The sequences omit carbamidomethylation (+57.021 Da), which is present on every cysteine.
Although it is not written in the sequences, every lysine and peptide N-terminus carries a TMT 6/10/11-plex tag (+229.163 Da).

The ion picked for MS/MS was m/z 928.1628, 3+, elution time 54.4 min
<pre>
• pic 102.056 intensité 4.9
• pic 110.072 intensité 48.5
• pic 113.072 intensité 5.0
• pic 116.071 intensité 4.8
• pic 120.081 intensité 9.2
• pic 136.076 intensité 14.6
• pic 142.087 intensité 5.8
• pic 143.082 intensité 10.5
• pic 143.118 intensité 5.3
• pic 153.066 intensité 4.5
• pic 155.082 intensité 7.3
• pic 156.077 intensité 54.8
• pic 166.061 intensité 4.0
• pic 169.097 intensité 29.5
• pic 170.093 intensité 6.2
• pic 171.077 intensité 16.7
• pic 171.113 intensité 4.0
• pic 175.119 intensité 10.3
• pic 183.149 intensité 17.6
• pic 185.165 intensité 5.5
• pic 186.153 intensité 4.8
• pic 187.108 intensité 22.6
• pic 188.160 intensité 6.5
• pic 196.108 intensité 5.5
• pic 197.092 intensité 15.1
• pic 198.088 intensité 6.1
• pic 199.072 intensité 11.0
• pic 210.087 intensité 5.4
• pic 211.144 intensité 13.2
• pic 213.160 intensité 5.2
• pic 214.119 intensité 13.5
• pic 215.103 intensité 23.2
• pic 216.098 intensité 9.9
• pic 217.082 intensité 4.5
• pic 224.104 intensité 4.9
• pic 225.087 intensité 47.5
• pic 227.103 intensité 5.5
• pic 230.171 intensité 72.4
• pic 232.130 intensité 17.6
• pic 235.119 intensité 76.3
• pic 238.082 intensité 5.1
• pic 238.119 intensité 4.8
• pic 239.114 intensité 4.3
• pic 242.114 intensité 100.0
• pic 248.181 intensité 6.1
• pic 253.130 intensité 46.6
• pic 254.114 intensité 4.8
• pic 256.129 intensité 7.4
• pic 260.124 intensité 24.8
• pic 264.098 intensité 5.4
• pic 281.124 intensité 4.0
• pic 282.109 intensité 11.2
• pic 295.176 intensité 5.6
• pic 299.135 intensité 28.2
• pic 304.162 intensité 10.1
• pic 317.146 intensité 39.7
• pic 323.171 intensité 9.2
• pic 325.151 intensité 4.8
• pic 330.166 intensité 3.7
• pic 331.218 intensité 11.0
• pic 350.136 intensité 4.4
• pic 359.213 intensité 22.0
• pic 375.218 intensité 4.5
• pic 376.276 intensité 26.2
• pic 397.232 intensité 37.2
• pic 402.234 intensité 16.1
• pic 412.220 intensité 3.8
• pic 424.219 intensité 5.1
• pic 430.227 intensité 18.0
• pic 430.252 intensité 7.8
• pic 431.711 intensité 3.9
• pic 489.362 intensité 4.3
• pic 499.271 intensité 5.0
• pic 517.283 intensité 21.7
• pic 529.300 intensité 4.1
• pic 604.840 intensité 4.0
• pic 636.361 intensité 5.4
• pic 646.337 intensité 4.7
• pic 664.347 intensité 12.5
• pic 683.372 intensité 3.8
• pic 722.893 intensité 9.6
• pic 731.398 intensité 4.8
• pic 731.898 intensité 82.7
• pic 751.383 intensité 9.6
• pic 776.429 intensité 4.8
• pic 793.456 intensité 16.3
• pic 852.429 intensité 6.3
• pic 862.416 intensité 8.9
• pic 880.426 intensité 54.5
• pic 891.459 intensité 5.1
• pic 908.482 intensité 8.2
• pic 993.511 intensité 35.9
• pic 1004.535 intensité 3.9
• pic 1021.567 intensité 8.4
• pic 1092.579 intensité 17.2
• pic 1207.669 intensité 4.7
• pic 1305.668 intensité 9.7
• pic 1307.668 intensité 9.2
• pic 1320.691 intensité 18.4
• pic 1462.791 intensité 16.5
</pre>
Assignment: EASFSELVLDPGTSVIDTCRK 99%
Mods: only the fixed ones; Molecular formula: C115[13C]8H202N28[15N]2O40S; Precursor error: +1.5 ppm; Matched intensity: 37%; Bonds covered: 15 of 20; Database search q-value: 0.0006; Organism: Mus musculus; Precursor neutral mass: 2781.467 Da; Order taken from the database: L9-D10, G12-T13, S14-V15, T18-R20
Annotated peaks:
376.276  y1
793.456  y4
397.232  y4^2+
908.482  y5
1021.567  y6
1207.669  y8
683.372  y10^2+
1462.791  y11
731.898  y11^2+
359.213  b1
430.252  b2
517.283  b3
664.347  b4
751.383  b5
880.426  b6
993.511  b7
1092.579  b8
1320.691  b10
776.429  y4-NH3
891.459  y5-NH3
1004.535  y6-NH3
722.893  y11-H2O^2+
499.271  b3-H2O
646.337  b4-H2O
862.416  b6-H2O
331.218  a1
636.361  a4
852.429  a6
238.119  int PGT-H2O
256.129  int PGT
330.166  int SEL
102.056  E immonium
120.081  F immonium
230.171  intact tag

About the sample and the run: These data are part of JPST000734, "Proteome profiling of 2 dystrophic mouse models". Taxonomy: Mus musculus. Conditions of this sample: strain: C57BL/6 background; material: tibialis anterior muscle; health: mixed: healthy and Duchenne muscular dystrophy models; time: 16 weeks of age; multiplexed genotypes: wild type, mdx, mdx52 (3 mice each); fraction: IEF fraction 31. The digesting enzyme was trypsin. Spectra from Q Exactive, fragmentation method HCD.